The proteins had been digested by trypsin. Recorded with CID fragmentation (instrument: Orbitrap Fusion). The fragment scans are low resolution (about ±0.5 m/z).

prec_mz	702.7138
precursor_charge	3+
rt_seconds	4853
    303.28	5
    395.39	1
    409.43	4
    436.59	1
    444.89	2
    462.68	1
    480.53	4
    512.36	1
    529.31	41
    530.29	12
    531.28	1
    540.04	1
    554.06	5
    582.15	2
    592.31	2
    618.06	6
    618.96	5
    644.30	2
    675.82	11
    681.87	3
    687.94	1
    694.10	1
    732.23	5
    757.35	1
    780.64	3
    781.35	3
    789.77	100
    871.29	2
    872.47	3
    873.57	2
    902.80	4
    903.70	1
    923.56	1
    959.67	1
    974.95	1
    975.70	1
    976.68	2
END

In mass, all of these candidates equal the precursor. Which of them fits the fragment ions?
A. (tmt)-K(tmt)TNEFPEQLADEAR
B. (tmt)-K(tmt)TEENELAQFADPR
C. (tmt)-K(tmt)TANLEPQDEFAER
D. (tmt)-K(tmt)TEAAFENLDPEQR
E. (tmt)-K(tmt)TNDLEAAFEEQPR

D - (tmt)-K(tmt)TEAAFENLDPEQR.

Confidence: 99%
Assigned peaks: 303.28 [y2]; 409.43 [b3(2+)]; 444.89 [b4(2+)]; 480.53 [b5(2+)]; 529.31 [y4]; 530.29 [y4 isotope]; 554.06 [b6(2+)]; 675.82 [b8(2+)]; 732.23 [b9(2+)]; 780.64 [b10-18(2+)]; 789.77 [b10(2+)]; 871.29 [y7]; 902.80 [b12(2+)]